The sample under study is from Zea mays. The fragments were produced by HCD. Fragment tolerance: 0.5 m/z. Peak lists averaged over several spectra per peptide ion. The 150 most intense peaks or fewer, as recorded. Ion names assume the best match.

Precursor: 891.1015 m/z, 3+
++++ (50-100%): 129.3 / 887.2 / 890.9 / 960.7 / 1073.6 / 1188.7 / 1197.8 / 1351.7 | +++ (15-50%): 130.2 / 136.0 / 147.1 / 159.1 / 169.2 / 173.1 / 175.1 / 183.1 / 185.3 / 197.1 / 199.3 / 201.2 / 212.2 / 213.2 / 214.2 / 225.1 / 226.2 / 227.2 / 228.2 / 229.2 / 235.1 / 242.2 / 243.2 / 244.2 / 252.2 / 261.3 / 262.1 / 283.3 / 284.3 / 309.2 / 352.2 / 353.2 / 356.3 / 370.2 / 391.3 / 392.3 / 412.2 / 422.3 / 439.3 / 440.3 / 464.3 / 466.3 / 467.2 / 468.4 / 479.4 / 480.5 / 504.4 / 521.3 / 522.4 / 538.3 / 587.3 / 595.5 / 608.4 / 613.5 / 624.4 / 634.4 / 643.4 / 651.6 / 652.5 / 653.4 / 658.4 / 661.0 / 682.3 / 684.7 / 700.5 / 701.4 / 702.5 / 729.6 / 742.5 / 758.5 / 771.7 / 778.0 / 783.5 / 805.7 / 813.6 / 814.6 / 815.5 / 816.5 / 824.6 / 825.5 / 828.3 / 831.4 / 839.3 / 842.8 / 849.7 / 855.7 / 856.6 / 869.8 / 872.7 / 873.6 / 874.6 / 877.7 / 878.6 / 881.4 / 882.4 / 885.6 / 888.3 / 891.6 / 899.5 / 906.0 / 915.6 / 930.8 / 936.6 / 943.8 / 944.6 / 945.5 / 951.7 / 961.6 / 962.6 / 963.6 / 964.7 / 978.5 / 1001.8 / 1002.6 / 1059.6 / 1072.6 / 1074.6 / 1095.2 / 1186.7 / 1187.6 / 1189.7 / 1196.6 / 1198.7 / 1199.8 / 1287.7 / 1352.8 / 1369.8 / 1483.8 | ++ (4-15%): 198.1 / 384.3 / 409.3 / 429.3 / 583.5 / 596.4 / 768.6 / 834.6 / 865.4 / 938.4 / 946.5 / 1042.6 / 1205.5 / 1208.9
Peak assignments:
m/z 147.1: y1 +K
m/z 261.3: y2 +N
m/z 521.3: y4 +FI
m/z 658.4: y5 +H
m/z 729.6: y6 +A
m/z 816.5: y7 +S
m/z 873.6: y8 +G
m/z 960.7: y9 +S
m/z 1073.6: y10 +I
m/z 1188.7: y11 +D
m/z 1351.7: y12 +Y
m/z 887.2: y16(2+)
m/z 915.6: y17(2+) +G
m/z 1001.8: y19(2+) +N(+0.98)G
m/z 242.2: b2 +QL
m/z 370.2: b3 +Q
m/z 899.5: b8
m/z 661.0: b12(2+)
m/z 1483.8: b13 +Y
m/z 742.5: b13(2+)
m/z 356.3: y3-H2O
m/z 504.4: y4-NH3
m/z 353.2: b3-NH3
m/z 882.4: b8-NH3
m/z 214.2: a2
m/z 136.0: Imm-Y
m/z 159.1: Imm-W
m/z 874.6: y8 isotope
m/z 961.6: y9 isotope
m/z 1074.6: y10 isotope
m/z 1189.7: y11 isotope
m/z 1352.8: y12 isotope
Plausible peptides:
1. QLQNWN(+0.98)GGPPNIYDISGSAHFINK (probable)
Residues whose order the peaks leave open: Q1-L2, N4-W5, N6-G7, P9-I12, F21-I22